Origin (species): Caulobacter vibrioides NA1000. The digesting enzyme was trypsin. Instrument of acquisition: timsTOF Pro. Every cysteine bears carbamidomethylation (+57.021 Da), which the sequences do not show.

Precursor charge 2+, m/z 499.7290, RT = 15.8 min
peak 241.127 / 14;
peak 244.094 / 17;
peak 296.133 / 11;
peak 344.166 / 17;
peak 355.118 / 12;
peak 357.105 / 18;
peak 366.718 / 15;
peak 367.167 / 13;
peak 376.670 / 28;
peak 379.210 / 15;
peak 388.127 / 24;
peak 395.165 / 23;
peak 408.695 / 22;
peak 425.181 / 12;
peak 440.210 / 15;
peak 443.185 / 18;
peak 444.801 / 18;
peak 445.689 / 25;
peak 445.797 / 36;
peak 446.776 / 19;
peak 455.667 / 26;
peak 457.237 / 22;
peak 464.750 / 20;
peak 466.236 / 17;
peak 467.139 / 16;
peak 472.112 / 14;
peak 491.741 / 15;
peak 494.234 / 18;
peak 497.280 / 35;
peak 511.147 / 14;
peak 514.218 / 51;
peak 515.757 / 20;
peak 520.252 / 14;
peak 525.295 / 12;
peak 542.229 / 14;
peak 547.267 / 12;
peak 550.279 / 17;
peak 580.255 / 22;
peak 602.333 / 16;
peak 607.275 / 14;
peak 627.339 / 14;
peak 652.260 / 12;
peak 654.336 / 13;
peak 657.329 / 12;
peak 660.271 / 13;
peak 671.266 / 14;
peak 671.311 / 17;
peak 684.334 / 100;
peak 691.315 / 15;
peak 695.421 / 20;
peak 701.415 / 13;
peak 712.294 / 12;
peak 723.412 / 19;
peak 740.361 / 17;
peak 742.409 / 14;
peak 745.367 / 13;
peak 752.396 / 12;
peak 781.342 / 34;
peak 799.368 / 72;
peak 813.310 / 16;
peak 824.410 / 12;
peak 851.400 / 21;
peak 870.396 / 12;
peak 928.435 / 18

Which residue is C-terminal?
Glutamate [E].

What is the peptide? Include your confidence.
AGADGIAHSAE
Confidence: very high, 99%
Close rivals: none

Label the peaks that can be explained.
[(244.094, "int(GAD)"), (296.133, "int(AHS)"), (379.210, "int(GIAH)"), (425.181, "y4-H2O"), (443.185, "y4"), (514.218, "y5"), (684.334, "y7"), (781.342, "y8-H2O"), (799.368, "y8"), (851.400, "b10"), (870.396, "y9")]